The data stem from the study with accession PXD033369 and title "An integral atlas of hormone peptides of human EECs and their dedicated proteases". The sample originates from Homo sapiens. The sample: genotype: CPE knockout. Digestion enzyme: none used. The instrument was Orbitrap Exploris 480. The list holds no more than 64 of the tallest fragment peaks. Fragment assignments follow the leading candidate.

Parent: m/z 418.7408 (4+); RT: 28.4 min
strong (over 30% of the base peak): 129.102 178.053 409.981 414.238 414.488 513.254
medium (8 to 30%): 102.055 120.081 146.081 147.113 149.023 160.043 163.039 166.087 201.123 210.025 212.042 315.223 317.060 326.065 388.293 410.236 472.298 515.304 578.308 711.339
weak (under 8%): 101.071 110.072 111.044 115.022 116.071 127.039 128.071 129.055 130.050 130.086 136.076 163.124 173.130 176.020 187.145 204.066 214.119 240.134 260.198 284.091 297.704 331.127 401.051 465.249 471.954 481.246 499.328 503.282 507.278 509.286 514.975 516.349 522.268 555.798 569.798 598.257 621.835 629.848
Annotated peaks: 101.071 imm Q, 102.055 a1+, 129.102 y1-H2O+, 130.086 y1-NH3+, 147.113 y1+, 173.130 int(SL-CO), 201.123 int(SL), 260.198 y2+, 315.223 y5++, 388.293 y3+, 414.238 parent-H2O++++, 414.488 parent-NH3++++, 471.954 y12+++, 472.298 y8++, 499.328 y4-NH3+, 509.286 b13+++, 513.254 b9-H2O++, 514.975 y13+++, 516.349 y4+, 522.268 b9++, 569.798 b10-H2O++, 598.257 b5-H2O+, 711.339 b6-H2O+
Candidate: EENRSLKADLQKLK
ID confidence: high
Formula: C71H126N22O24
Error: +1.5 ppm
Bond coverage: 8 of 13
Taxon: Homo sapiens
Measured neutral mass: 1670.934 Da
Order not fixed by the main ion series: N3-L6, K7-D9